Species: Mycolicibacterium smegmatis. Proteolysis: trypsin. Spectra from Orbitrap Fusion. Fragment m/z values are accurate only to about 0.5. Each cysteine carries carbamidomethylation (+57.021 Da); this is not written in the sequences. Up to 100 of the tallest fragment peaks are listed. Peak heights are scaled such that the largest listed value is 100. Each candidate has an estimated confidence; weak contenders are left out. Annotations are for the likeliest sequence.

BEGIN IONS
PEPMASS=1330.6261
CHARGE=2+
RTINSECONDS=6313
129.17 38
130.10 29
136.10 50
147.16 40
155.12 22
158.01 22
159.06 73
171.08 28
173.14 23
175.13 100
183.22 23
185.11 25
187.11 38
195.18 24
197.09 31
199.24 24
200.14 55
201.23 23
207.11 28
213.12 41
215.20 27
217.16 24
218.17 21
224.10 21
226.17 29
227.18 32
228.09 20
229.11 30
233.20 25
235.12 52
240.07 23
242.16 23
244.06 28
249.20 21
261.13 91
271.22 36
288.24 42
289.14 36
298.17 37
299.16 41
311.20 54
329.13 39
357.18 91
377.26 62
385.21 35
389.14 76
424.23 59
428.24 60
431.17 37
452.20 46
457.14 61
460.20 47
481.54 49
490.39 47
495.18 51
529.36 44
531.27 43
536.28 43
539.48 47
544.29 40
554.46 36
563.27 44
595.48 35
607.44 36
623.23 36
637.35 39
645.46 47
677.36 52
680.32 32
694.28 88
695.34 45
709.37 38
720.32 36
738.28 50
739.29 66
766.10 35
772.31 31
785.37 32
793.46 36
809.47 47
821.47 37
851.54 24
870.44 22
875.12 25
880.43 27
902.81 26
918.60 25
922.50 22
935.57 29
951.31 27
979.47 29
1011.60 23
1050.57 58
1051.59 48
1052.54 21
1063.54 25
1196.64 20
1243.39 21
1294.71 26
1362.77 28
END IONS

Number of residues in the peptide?
A total of 23 residues.

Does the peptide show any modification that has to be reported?
Nope.

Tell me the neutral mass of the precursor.
It comes to 2659.238 Da, via (m/z − 1.00728) × 2.

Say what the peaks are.
Imm-Y: 136.10
y1-NH3+: 158.01
Imm-W: 159.06
y1+: 175.13
a2+: 207.11
b2-H2O+: 217.16
b2+: 235.12
y3+: 377.26
y4+: 490.39
b4+: 495.18
b5+: 623.23
y5+: 637.35
b6+: 694.28
b6+ M+1: 695.34
y6+: 738.28
b7+: 793.46
y7+: 809.47
y8+: 922.50
b8+: 979.47
y9+: 1050.57
y9+ M+1: 1051.59

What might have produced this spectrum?
  AYMEQAVWAPYGNEQLATFLSDR (high)

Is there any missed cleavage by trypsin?
Count: 0.